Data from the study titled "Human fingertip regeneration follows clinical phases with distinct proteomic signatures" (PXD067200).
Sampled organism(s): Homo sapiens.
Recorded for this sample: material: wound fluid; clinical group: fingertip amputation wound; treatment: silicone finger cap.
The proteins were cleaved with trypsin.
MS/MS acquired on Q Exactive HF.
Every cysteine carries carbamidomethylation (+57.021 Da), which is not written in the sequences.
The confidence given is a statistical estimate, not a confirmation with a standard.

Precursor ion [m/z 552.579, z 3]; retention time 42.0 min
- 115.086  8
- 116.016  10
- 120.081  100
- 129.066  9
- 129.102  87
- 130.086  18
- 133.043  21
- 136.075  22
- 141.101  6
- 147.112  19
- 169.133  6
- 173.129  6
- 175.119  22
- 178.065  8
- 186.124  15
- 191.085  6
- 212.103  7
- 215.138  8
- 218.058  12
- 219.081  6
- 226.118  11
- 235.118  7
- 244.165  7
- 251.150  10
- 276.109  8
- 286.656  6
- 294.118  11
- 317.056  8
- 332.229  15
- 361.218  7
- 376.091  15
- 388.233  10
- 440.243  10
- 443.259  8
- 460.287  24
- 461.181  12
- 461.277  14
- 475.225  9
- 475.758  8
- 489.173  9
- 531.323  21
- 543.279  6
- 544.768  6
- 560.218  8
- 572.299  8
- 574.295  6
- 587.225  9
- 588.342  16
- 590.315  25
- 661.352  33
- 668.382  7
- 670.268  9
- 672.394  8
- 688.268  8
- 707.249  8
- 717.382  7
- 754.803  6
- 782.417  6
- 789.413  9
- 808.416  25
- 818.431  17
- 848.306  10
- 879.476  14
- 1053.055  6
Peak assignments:
120.081  F immonium
129.102  y1-H2O
661.352  y6
590.315  y5
808.416  y7
133.043  C(cam) immonium
147.112  y1
130.086  y1-NH3
332.229  y3
461.277  y4
294.118  b5²⁺
848.306  b7
670.268  b6-H2O
587.225  b5
688.268  b6
443.259  y4-H2O
572.299  y5-H2O
286.656  y5-H2O²⁺
Shortlist:
1. [Formyl]-ADDKETCFAEEGKK, 80%
2. ADDKET[Formyl]CFAEEGKK, 5%
Observed mass: 1654.715 Da